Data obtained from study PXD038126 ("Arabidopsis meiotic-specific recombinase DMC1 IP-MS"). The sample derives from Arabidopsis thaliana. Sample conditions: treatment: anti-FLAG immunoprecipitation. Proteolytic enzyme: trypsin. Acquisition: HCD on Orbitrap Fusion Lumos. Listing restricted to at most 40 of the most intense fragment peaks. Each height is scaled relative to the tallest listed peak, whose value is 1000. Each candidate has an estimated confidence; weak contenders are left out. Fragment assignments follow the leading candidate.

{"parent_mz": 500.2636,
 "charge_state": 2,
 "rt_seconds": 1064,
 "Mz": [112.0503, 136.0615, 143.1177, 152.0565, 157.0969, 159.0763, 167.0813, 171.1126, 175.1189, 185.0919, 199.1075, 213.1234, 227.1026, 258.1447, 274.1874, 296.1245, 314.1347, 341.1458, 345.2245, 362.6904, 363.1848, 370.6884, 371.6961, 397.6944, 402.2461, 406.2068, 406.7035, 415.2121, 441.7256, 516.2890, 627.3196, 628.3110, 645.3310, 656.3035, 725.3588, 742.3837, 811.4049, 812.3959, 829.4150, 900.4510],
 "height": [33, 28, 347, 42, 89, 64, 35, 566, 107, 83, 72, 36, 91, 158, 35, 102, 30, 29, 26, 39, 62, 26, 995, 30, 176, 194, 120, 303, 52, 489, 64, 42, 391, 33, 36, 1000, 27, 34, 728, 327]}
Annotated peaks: 742.3837 y7, 371.6961 y7^2, 829.4150 y8, 171.1126 b2, 516.2890 y5, 645.3310 y6, 143.1177 a2, 900.4510 y9, 415.2121 y8^2, 406.2068 y8-H2O^2, 402.2461 y4, 258.1447 b3, 175.1189 y1, 296.1245 internal-SPE-H2O, 227.1026 internal-PE, 157.0969 internal-SP-CO, 185.0919 internal-SP, 199.1075 internal-PE-CO, 159.0763 internal-AS, 627.3196 y6-H2O, 363.1848 y7-NH3^2, 441.7256 y9-H2O^2, 628.3110 y6-NH3, 362.6904 y7-H2O^2, 725.3588 y7-NH3, 167.0813 internal-SP-H2O, 274.1874 y2, 812.3959 y8-NH3, 314.1347 internal-SPE, 341.1458 internal-PEN, 811.4049 y8-H2O, 345.2245 y3
Interpretation: VASPENGAVR
Confidence: 99%
Competing matches: none
Formula: C41H70N14O15; Mass error: -1.9 ppm; Matched intensity: 95%; Backbone bonds with an ion: 9 of 9; Precursor neutral mass: 998.513 Da; Order not shown by the fragments: none